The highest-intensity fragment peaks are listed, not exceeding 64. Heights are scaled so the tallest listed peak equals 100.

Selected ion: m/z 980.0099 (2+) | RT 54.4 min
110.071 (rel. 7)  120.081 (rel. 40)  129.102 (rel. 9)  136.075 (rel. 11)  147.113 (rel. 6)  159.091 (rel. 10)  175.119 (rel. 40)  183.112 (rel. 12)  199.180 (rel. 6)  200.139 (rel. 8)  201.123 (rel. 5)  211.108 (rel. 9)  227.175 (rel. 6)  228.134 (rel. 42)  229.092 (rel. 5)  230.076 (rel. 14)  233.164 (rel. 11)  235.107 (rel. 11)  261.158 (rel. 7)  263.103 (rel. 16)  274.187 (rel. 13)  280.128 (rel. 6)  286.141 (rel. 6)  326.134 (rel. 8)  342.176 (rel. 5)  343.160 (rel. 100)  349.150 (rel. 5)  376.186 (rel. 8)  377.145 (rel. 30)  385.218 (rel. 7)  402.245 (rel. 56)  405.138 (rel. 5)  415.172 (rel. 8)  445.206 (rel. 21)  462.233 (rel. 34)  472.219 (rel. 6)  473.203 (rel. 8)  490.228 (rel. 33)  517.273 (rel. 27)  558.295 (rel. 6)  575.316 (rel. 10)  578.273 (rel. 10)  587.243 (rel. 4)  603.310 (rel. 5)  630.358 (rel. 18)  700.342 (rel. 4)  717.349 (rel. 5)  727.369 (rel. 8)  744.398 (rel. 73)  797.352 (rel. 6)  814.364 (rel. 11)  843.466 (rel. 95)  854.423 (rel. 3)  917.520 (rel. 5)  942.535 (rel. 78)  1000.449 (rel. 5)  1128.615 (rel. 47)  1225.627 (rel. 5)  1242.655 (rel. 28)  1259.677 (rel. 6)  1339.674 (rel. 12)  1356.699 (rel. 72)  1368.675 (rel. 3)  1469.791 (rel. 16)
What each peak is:
b3	343.160
y7	843.466
y8	942.535
y6	744.398
y11	1356.699
y3	402.245
y9	1128.615
b2	228.134
Imm-F	120.081
y1	175.119
a4	462.233
b4	490.228
internal NDF	377.145
y10	1242.655
y4	517.273
y5	630.358
internal DF	263.103
y12	1469.791
internal ND	230.076
y2	274.187
y11-NH3	1339.674
internal FI-CO	233.164
b7-NH3	814.364
internal DF-CO	235.107
Imm-W	159.091
a5	575.316
b2-NH3	211.108
b3-NH3	326.134
y6-NH3	727.369
internal NNW	415.172
internal DFI	376.186
a2	200.139
b4-NH3	473.203
y3-NH3	385.218
internal FI	261.158
b4-H2O	472.219
internal INN	342.176
b6	717.349
internal NN	229.092
b8-NH3	1000.449
b5	603.310
y10-NH3	1225.627
Possible sequences:
1. LNDFINNWVVNLDQVR, 99%
Theoretical neutral mass: 1958.0010 Da; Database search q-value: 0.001; Measured neutral mass: 1958.005 Da; Order not fixed by the main ion series: L1-N2

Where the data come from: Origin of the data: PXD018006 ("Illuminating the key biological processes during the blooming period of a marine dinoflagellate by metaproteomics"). Origin (species): Prorocentrum donghaiense. Proteins were proteolysed with trypsin. Instrument used: Q Exactive HF. Fragmentation used: HCD.